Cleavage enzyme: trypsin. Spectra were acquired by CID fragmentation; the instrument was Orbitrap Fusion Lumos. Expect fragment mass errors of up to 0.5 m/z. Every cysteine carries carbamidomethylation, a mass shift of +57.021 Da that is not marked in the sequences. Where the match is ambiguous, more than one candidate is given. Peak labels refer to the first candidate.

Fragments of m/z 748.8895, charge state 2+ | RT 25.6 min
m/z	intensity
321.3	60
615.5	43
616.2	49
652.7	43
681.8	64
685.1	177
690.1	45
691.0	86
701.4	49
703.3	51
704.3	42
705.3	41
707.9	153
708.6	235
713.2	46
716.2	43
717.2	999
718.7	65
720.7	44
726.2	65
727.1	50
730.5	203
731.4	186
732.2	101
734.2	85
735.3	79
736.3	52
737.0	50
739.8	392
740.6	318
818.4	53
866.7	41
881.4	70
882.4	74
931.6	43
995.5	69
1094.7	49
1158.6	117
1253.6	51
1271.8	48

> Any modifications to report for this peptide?
Yes, the peptide is modified: oxidation on M6.

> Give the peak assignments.
739.8: parent-H2O²⁺; 685.1: y11²⁺; 1158.6: y9; 882.4: y7; 995.5: y8; 321.3: b3-H2O; 1253.6: y10-H2O; 1271.8: y10; 615.5: b5

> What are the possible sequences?
KPIYLM[+15.9949]NNFNAR
Assignment confidence: 0.99

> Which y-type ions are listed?
y7, y8, y9, y10 and y11.

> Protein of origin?
Keratin, type I cytoskeletal 39 (KRT39, Q6A163), residues 68 to 79.

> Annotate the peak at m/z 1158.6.
The ion y9 gives the peak at m/z 1158.6; it corresponds to the last 9 residues (YLMNNFNAR), charge 1+.

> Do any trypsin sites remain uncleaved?
Missed sites: 0.